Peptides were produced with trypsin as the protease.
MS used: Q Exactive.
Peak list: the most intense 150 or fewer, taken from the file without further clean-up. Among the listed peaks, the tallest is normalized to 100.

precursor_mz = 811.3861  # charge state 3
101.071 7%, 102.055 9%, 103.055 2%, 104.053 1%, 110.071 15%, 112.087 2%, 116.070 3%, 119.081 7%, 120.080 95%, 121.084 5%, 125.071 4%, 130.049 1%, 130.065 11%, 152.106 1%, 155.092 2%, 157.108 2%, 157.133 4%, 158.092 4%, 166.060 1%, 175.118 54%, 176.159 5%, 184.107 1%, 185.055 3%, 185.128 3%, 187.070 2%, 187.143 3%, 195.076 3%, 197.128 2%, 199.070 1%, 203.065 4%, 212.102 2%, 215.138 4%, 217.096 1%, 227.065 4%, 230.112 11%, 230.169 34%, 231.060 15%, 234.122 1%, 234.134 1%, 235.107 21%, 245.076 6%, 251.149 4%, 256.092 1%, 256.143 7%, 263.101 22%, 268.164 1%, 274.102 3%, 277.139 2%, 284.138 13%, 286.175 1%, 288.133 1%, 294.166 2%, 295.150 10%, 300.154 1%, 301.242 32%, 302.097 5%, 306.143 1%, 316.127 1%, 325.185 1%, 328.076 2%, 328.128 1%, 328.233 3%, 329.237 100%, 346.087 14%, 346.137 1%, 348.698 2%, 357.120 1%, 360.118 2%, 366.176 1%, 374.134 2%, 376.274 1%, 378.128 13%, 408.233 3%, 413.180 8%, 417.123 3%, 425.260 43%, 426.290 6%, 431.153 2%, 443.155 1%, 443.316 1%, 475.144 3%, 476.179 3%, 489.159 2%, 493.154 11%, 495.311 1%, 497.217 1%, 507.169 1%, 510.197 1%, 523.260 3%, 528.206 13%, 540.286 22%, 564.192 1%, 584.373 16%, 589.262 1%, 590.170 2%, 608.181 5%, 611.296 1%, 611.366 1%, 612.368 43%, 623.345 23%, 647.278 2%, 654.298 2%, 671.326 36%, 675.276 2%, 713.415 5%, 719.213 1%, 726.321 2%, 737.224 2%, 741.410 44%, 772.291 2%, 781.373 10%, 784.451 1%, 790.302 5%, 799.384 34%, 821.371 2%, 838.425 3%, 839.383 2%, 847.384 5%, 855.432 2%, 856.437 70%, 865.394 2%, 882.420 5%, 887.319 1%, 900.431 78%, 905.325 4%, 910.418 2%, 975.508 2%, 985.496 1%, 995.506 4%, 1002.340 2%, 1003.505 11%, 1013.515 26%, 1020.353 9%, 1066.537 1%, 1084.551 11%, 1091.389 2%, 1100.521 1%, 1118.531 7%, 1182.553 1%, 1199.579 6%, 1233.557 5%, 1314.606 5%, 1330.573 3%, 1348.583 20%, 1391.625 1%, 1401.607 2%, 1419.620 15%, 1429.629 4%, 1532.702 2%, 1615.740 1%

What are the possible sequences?
[TMT6plex]-VPWEDFDDDALTQMDIHR
ID confidence: 0.99

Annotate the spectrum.
  175.118 y1
  425.260 y3
  540.286 y4
  671.326 y5
  799.384 y6
  900.431 y7
  1013.515 y8
  1084.551 y9
  1199.579 y10
  1314.606 y11
  1429.629 y12
  329.237 b1
  426.290 b2
  612.368 b3
  741.410 b4
  856.437 b5
  1003.505 b6
  1118.531 b7
  1233.557 b8
  1348.583 b9
  1419.620 b10
  1532.702 b11
  157.108 y1-18
  158.092 y1-17
  294.166 y2-18
  295.150 y2-17
  408.233 y3-17
  523.260 y4-17
  654.298 y5-17
  781.373 y6-18
  882.420 y7-18
  995.506 y8-18
  1066.537 y9-18
  1182.553 y10-17
  838.425 b5-18
  985.496 b6-18
  1100.521 b7-18
  1330.573 b9-18
  1401.607 b10-18
  1615.740 b12-18
  301.242 a1
  584.373 a3
  713.415 a4
  975.508 a6
  1391.625 a10
  157.133 int(AL-28)
  185.128 int(AL)
  187.070 int(DA)
  187.143 int(LT-28)
  197.128 int(LT-18)
  203.065 int(DD-28)
  212.102 int(TQ-18)
  215.138 int(LT)
  227.065 int(ED-18)
  230.112 int(TQ)
  231.060 int(DD)
  235.107 int(DF-28)
  245.076 int(ED)
  251.149 int(IH)
  256.143 int(PW-28)
  263.101 int(DF)
  268.164 int(ALT-18)
  284.138 int(PW)
  286.175 int(ALT)
  288.133 int(WE-28)
  300.154 int(DAL)
  302.097 int(DDA)
  316.127 int(WE)
  346.087 int(DDD)
  366.176 int(DIH)
  378.128 int(DFD)
  413.180 int(PWE)
  417.123 int(DDDA)
  431.153 int(WED)
  476.179 int(TQMD)
  493.154 int(DFDD)
  497.217 int(MDIH)
  507.169 int(EDFD)
  528.206 int(PWED)
  675.276 int(PWEDF)
  790.302 int(PWEDFD)
  101.071 imm. Q
  102.055 imm. E
  104.053 imm. M
  110.071 imm. H
  112.087 imm. R-17
  120.080 imm. F
  230.169 tag ion
  121.084 imm. F M+1

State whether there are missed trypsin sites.
Missed sites: 0.

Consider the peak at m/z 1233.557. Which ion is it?
Identity of m/z 1233.557: b8 - the first 8 residues (VPWEDFDD), charge 1+.

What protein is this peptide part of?
F-box domain-containing protein (NEMVEDRAFT_v1g173515, A7SRI6), residues 55 to 72.